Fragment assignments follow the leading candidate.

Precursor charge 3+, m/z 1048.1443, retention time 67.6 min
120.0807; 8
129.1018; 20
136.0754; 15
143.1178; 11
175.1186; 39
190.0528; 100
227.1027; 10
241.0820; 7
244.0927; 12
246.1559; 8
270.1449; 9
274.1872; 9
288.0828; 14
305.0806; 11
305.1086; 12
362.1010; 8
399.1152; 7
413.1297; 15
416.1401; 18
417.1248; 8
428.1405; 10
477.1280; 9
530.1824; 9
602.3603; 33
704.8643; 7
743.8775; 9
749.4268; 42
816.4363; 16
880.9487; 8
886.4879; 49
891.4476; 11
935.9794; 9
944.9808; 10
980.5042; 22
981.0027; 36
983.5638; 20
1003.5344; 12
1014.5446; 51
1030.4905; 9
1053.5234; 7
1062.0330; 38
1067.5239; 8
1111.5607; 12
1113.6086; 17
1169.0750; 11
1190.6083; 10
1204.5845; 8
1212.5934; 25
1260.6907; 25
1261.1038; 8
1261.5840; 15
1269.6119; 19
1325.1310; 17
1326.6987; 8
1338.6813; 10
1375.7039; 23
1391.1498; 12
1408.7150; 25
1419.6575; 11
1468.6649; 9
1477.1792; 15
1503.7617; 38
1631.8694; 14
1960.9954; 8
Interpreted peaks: 175.1186 is y1; 274.1872 is y2; 602.3603 is y5; 749.4268 is y6; 886.4879 is y7; 1014.5446 is y8; 1113.6086 is y9; 1260.6907 is y10; 1375.7039 is y11; 1503.7617 is y12; 1631.8694 is y13; 816.4363 is y13 2+; 880.9487 is y14 2+; 944.9808 is y15 2+; 980.5042 is y16 2+; 1062.0330 is y17 2+; 1111.5607 is y18 2+; 1169.0750 is y19 2+; 1212.5934 is y20 2+; 1269.6119 is y21 2+; 1391.1498 is y23 2+; 1419.6575 is y24 2+; 477.1280 is b4; 743.8775 is y12-NH3 2+; 935.9794 is y15-H2O 2+; 1053.5234 is y17-NH3 2+; 1261.1038 is y21-NH3 2+; 1325.1310 is y22-NH3 2+; 244.0927 is int(DQ); 120.0807 is imm(F); 136.0754 is imm(Y); 981.0027 is y16 2+ M+1
Best match: [Carbamyl]-M[Oxidation]NGDQNSDVYAQEKQDFVQHFSQIVR, confident, 99%
Molecular formula: C133H200N40O47S | Calculated monoisotopic mass: 3141.4210 Da | Intensity explained: 59% | Bonds covered: 22 of 25 | Source protein: Farnesyl pyrophosphate synthase (FDPS, P14324) | Location: 67-92

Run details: The sample material stems from Homo sapiens. Sample conditions: clinical group: histologically normal; time: fetal; material: testis; extract: basic reversed-phase peptide fractionation; method: basic reversed-phase fractionation, LTQ Orbitrap Elite; fraction: 10. Proteolysis: trypsin. Fragmentation mode: HCD.